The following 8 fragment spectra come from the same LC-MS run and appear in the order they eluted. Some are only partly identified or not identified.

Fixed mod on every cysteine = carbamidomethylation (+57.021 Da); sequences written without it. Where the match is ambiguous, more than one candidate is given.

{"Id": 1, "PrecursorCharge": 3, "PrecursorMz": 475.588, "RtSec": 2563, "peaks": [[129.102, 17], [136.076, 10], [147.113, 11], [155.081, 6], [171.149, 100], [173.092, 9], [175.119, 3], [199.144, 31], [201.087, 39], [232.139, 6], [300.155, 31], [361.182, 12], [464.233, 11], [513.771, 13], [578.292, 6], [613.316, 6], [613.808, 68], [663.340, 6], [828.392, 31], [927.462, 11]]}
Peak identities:
147.113  y1 +K
828.392  y7
927.462  y8 +V
464.233  y8++
513.771  y9++ +V
578.292  y10++ +E
613.808  y11++ +A
663.340  y12++ +V
199.144  b2 +VV
129.102  y1-H2O
171.149  a2
173.092  AE-CO internal
201.087  AE internal
300.155  VAE internal
Candidate sequences:
1. VVAEVVSQ(+0.98)GRHDK 0.90

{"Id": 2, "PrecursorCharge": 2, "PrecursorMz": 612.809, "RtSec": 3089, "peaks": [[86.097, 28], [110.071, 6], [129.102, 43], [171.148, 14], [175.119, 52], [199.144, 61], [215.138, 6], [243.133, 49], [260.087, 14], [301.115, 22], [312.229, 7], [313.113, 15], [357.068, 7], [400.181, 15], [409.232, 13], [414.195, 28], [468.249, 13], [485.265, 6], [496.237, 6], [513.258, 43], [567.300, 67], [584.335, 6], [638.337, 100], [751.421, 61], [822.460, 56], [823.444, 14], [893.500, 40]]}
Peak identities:
175.119  y1 +R
409.232  y3 +PH
567.300  y5 +SA
638.337  y6 +A
751.421  y7 +L
822.460  y8 +A
893.500  y9 +A
260.087  b3 +GDS
313.113  b4-H2O
86.097  immonium L/I
110.071  immonium H
Candidate sequences:
1. GDSAAALASAPHR via the M+1 peak 0.99

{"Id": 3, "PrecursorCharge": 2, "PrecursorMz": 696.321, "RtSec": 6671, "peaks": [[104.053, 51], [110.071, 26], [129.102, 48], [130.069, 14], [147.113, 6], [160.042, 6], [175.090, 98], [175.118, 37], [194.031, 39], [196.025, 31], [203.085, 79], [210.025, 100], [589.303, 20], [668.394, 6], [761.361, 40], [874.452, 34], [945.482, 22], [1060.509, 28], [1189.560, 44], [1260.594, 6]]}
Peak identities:
147.113  y1 +K
761.361  y6
874.452  y7 +L
945.482  y8 +A
1060.509  y9 +D
1189.560  y10 +E
1260.594  y11 +A
203.085  b2 +MA
129.102  y1-H2O
175.090  a2
104.053  immonium M
Candidate sequences:
1. MAEDALN(+0.98)EQLEK 0.70
2. MAEDALNEQ(+0.98)LEK 0.25

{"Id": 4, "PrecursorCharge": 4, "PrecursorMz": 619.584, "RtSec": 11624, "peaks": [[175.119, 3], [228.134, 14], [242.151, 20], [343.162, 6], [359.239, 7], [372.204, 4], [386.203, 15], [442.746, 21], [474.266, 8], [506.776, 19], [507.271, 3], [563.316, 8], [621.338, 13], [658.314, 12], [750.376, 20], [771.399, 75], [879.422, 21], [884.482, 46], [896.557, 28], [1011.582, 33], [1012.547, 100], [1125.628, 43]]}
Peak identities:
175.119  y1 +R
359.239  y3 +AI
474.266  y4 +D
621.338  y5 +F
750.376  y6 +E
879.422  y7 +E
Candidate sequences:
1. MKDLLNLLKNQGQVEEFDAIR via the M+1 peak 0.85

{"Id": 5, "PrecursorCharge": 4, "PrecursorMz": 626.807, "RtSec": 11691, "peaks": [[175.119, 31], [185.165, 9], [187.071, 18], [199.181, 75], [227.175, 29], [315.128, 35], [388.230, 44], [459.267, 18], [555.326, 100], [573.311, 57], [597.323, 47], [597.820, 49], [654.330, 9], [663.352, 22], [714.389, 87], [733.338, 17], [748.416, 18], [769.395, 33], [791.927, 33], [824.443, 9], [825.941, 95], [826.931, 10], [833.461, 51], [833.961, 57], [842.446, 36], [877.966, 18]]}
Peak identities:
175.119  y1 +R
388.230  y4 +AAA
459.267  y5 +A
573.311  y6 +N
733.338  y7 +C
187.071  b2 +DA
315.128  b3 +Q
Candidate sequences:
1. DAQVTGVELRQDMVDLCNAAAAR via the M+1 peak 0.90

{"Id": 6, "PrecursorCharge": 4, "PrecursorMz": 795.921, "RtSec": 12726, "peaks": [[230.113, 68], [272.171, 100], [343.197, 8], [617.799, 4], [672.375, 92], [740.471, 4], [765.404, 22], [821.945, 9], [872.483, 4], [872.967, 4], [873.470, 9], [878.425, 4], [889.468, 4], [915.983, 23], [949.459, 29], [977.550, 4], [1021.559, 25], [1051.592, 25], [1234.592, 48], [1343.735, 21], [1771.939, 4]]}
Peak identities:
1343.735  y12
672.375  y12++
765.404  y14++ +AD
821.945  y15++ +L
915.983  y17++ +ST
878.425  b8
949.459  b9 +A
1234.592  b12 +LGD
617.799  b12++
230.113  ATG internal
343.197  IATG internal
Candidate sequences:
1. KIATGEYDALGDISTLADPGVVQHLIDTHK via the M+3 peak 0.85

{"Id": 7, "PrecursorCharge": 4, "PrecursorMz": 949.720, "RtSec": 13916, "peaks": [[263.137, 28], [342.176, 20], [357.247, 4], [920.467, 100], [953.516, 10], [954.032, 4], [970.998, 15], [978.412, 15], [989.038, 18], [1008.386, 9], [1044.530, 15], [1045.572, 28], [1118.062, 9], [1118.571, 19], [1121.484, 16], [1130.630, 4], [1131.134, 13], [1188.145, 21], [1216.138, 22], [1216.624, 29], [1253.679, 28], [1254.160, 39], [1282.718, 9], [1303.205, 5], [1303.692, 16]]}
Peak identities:
357.247  y3 +PLK
920.467  y19++
970.998  y20++ +T
1044.530  y21++ +F
1118.062  y22++ +F
1216.138  y24++ +PV
1008.386  b8
1121.484  b9 +L
342.176  VGGQ internal
1118.571  y22++ isotope
Candidate sequences:
1. MLEEQDFDLIEPVFFTTSNVGGQGPNVGKDTAPLK via the M+2 peak 0.60

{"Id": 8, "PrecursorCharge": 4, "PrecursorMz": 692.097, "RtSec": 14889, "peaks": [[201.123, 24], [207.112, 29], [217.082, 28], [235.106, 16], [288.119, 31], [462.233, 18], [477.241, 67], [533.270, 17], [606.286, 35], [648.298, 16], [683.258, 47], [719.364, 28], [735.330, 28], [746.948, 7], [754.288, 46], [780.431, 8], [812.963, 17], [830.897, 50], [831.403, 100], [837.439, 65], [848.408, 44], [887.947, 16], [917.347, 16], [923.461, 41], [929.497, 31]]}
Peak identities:
462.233  y4
533.270  y5 +A
648.298  y6 +D
735.330  y7 +S
848.408  y8 +L
Candidate sequences:
1. ILEIEGLDDLTVEQAFELSDASAER via the M+2 peak 0.60

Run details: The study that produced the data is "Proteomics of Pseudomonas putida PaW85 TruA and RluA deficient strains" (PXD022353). The analysed material came from Pseudomonas putida KT2440. The sample: strain: PaW85 (KT2440 isogenic); material: whole cells; genotype: wild type; medium: M9 glucose + casamino acids; time: mid-log phase. Peptides were produced with trypsin as the protease. What were the spectra measured on? LTQ Orbitrap XL.